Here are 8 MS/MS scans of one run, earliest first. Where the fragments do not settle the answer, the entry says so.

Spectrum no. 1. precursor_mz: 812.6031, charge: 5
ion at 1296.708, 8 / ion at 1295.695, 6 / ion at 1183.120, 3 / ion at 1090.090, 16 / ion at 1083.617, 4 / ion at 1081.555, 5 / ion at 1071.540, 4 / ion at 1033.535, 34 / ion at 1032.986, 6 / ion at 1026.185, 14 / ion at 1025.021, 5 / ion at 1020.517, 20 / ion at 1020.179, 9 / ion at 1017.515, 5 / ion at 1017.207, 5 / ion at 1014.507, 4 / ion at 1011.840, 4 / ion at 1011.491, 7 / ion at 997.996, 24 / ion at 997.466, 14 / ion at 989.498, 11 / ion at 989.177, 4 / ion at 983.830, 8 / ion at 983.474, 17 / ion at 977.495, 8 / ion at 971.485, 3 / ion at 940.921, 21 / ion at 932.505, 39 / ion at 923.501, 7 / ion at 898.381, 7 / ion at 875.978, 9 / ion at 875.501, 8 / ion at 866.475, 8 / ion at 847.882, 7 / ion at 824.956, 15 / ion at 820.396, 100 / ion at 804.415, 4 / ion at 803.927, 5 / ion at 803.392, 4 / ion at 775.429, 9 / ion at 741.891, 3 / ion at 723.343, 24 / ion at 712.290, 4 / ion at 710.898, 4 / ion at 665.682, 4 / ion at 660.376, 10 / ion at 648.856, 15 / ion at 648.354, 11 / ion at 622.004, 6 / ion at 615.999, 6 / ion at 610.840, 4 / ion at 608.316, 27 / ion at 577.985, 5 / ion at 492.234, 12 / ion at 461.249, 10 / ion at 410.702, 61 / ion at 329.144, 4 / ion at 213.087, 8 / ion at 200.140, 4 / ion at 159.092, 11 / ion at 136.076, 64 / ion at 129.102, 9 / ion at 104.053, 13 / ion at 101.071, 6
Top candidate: AKSQLAEKAGVHVTEVTNMAIWGNHSSTQYPDFTNAR
Confidence: highly likely
Other candidates: n/a
Matched intensity: 71%; Species: Akkermansia muciniphila; Measured neutral mass: 4057.979 Da
Fragment matches: 461.249 y4; 608.316 y5; 723.343 y6; 820.396 y7; 410.702 y7 2+; 492.234 y8 2+; 847.882 y15 2+; 940.921 y16 2+; 997.466 y17 2+; 1032.986 y18 2+; 200.140 b2; 1083.617 b11; 610.840 b12 2+; 660.376 b13 2+; 710.898 b14 2+; 775.429 b15 2+; 824.956 b16 2+; 932.505 b18 2+; 622.004 b18 3+; 665.682 b19 3+; 1033.535 b20 2+; 1090.090 b21 2+; 1183.120 b22 2+; 1026.185 b29 3+; 866.475 b17-H2O 2+; 923.501 b18-H2O 2+; 989.498 b19-NH3 2+; 1025.021 b20-NH3 2+; 213.087 int PD; 101.071 imm Q; 104.053 imm M; 136.076 imm Y; 159.092 imm W

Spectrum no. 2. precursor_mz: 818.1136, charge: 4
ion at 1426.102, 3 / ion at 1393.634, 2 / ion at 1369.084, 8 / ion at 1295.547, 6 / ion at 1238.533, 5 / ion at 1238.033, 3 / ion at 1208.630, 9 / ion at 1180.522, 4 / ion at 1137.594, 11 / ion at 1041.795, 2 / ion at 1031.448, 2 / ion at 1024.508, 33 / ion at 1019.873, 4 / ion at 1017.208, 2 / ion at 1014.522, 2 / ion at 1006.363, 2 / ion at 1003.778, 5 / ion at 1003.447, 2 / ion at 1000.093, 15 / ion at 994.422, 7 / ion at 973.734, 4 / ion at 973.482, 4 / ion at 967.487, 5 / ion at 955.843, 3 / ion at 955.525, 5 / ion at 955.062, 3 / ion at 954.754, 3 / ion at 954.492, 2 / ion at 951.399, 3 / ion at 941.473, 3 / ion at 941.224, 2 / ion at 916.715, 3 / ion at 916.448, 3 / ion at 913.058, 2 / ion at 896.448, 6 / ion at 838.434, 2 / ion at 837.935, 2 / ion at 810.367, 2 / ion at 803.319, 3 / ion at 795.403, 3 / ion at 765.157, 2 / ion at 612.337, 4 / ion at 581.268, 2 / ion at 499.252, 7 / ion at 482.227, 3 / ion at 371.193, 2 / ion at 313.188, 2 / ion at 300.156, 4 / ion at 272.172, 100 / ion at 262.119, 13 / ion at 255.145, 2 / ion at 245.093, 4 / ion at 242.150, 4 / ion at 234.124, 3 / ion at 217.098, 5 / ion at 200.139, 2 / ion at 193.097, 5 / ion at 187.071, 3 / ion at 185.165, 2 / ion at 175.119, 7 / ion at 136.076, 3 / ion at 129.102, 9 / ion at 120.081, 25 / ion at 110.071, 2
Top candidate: FNFDDNALYRHPEIMEMRDETEEDPR
Confidence: about even
Other candidates: n/a
Measured neutral mass: 3268.425 Da
Fragment matches: 175.119 y1; 272.172 y2; 1003.447 y24 3+; 262.119 b2; 1393.634 b11; 810.367 b13 2+; 1000.093 b24 3+; 255.145 y2-NH3; 245.093 b2-NH3; 1369.084 b22-NH3 2+; 234.124 a2; 110.071 imm H; 120.081 imm F; 136.076 imm Y; 1003.778 y24 3+ isotope

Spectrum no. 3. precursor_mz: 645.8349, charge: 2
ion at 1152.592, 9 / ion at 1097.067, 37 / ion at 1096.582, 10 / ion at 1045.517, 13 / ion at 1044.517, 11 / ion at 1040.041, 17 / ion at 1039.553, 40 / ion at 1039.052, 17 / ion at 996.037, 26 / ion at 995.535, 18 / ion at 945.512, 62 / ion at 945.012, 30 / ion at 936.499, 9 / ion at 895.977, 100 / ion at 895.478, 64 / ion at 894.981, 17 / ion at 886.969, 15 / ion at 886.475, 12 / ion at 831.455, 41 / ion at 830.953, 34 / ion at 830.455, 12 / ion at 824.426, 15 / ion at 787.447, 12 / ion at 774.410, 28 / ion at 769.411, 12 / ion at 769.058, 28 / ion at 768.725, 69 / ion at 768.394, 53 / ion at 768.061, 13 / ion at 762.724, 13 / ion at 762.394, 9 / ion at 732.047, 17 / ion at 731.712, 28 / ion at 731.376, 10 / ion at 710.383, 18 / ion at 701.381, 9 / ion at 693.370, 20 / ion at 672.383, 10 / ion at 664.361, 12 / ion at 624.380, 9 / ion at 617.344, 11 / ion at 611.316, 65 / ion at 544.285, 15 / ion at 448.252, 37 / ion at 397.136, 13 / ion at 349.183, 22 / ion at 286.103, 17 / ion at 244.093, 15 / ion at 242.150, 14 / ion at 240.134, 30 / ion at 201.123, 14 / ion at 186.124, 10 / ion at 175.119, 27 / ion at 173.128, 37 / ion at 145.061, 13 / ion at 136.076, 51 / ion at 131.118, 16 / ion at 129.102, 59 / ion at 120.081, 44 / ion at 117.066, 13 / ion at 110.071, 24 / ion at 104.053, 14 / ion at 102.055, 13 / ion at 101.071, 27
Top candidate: no confident match
Measured neutral mass: 1289.655 Da
Part of the spectrum fits: GSLQDSTVELFRKAGYNVYVSSR, 4+, precursor 644.84. Ions: 145.061 b2; 175.119 y1; 349.183 y3; 448.252 y4; 611.316 y5; 710.383 y6; 824.426 y7; 1044.517 y9

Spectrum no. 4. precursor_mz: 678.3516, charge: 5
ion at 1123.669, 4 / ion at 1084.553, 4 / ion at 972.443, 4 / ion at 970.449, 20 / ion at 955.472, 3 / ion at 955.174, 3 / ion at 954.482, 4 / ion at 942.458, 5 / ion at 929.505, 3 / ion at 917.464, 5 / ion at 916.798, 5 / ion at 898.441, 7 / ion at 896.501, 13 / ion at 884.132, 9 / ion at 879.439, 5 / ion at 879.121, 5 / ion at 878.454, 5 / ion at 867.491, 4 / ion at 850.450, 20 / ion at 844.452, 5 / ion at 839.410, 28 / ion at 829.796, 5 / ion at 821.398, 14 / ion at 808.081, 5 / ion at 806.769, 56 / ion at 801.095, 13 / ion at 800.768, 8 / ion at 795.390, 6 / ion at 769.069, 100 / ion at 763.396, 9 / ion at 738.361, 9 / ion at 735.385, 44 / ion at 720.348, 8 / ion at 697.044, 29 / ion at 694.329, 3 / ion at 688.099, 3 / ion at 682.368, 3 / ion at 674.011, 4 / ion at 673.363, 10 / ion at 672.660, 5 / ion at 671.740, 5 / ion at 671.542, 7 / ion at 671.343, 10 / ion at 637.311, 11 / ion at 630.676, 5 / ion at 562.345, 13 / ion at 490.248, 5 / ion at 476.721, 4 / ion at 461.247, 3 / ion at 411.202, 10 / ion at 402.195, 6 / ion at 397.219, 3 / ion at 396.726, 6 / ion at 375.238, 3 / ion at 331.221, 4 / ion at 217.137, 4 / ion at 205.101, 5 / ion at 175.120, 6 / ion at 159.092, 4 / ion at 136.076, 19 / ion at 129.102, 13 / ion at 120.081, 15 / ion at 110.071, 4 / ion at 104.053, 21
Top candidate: no peptide assigned
Measured neutral mass: 3386.722 Da

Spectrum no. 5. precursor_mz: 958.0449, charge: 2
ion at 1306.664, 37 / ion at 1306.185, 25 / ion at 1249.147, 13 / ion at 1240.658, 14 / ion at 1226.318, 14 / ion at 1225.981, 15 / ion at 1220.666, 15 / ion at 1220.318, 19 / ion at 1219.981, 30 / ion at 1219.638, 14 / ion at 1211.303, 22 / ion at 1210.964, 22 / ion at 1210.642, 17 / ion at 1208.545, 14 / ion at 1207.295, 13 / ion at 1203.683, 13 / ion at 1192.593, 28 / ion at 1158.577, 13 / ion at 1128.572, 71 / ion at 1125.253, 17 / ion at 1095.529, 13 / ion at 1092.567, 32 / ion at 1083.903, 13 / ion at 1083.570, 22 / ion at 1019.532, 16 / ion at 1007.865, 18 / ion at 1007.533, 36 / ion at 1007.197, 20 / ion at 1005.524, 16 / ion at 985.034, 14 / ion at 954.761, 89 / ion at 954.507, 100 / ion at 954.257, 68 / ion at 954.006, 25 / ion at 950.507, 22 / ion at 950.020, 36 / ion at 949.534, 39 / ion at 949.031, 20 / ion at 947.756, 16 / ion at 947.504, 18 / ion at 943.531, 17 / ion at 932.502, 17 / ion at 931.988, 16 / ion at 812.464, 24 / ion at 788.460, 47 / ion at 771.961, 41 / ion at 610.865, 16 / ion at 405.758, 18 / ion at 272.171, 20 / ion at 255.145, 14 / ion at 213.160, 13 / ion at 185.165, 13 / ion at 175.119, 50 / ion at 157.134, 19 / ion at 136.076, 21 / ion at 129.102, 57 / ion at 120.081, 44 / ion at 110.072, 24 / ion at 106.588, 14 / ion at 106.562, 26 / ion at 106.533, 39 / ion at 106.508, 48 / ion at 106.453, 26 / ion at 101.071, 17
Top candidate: ASVDRAFSLLNGLLSVPR
Confidence: about even
Other candidates: n/a
Measured neutral mass: 1914.075 Da
Fragment matches: 175.119 y1; 272.171 y2; 771.961 y14 2+; 947.504 b9; 255.145 y2-NH3; 949.031 parent-H2O 2+; 949.534 parent-NH3 2+; 120.081 imm F

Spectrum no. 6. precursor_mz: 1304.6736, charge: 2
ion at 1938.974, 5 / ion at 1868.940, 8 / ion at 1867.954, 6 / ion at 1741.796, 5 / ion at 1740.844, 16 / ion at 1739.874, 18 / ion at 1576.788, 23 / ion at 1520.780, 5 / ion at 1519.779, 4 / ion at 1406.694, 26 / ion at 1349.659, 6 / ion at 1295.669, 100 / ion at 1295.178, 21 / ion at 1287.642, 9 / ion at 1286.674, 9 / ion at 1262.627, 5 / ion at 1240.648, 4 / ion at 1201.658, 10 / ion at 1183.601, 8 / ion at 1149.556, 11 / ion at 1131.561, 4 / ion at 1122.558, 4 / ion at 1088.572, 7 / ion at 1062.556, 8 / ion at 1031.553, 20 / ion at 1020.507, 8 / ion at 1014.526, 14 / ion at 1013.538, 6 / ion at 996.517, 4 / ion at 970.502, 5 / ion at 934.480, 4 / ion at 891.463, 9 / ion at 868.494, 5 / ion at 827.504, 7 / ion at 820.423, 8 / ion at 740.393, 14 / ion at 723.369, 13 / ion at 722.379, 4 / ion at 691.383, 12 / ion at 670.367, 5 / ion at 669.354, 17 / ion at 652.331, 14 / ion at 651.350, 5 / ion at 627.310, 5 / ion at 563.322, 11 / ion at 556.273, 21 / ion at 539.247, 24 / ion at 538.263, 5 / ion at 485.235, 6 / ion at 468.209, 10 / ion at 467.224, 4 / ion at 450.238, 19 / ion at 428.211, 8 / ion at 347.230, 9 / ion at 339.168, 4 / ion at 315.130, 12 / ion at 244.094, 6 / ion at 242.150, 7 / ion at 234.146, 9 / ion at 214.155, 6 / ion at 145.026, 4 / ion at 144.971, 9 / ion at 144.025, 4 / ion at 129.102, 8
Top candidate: QEGLGAAFGAAITDQAFGARTTDVLK
Confidence: about even
Other candidates: n/a
Measured neutral mass: 2607.333 Da
Fragment matches: 1062.556 y21 2+; 1240.648 y25 2+; 315.130 b3; 428.211 b4; 485.235 b5; 556.273 b6; 627.310 b7; 129.102 y1-H2O; 467.224 b5-H2O; 468.209 b5-NH3; 538.263 b6-H2O; 539.247 b6-NH3; 1295.669 parent-H2O 2+; 242.150 int LGA

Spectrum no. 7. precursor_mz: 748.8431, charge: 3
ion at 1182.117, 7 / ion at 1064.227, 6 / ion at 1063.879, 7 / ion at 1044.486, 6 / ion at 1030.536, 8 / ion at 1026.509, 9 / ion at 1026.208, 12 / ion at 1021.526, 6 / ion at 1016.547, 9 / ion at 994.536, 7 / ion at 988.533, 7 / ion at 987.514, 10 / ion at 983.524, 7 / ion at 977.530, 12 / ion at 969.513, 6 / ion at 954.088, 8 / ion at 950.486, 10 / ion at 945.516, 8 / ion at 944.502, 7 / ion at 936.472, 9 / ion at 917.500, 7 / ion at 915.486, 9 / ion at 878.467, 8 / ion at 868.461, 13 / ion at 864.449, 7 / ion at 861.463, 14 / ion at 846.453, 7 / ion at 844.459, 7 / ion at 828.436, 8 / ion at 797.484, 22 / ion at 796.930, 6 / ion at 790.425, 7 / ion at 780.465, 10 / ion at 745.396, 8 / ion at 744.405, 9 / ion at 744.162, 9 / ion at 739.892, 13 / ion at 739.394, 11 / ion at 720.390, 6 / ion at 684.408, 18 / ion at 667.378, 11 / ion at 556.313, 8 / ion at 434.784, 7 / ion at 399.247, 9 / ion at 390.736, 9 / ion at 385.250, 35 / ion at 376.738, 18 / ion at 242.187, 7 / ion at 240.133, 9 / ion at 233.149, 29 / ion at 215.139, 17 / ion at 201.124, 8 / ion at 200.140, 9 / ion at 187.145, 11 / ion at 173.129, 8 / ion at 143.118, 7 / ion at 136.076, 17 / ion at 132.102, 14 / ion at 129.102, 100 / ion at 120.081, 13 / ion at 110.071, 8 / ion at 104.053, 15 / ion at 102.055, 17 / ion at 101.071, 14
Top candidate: no confident match
Measured neutral mass: 2243.507 Da

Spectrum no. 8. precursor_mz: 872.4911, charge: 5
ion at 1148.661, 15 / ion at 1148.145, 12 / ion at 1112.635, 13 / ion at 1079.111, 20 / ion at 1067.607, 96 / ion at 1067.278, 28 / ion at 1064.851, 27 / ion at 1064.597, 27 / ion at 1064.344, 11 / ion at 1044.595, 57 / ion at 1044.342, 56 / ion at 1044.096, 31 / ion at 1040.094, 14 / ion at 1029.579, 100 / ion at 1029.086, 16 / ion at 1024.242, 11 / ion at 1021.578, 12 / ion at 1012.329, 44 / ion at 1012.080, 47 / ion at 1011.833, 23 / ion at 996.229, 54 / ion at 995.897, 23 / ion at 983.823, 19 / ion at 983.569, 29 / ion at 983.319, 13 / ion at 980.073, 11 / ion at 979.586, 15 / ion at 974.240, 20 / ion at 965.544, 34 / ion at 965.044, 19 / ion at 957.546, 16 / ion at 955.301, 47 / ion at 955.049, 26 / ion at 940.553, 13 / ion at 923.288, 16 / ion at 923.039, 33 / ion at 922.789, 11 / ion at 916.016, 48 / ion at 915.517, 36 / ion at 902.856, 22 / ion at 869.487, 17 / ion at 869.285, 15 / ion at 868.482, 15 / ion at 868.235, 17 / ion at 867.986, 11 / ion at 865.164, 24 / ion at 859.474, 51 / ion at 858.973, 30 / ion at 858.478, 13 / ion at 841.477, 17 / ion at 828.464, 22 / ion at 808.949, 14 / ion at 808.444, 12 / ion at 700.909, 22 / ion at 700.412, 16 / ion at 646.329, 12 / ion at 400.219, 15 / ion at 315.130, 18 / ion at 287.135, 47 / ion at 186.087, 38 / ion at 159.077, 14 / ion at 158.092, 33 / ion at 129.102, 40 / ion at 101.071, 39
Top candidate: unidentified
Measured neutral mass: 4357.419 Da

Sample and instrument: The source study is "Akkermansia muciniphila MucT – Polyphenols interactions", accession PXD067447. The sample was sourced from Akkermansia muciniphila ATCC BAA-835. Sample details: strain: MucT (ATCC BAA-835); material: cells; medium: basal medium; treatment: vehicle control; time: 12 h. Digested with trypsin. These are HCD spectra acquired on Orbitrap Exploris 480.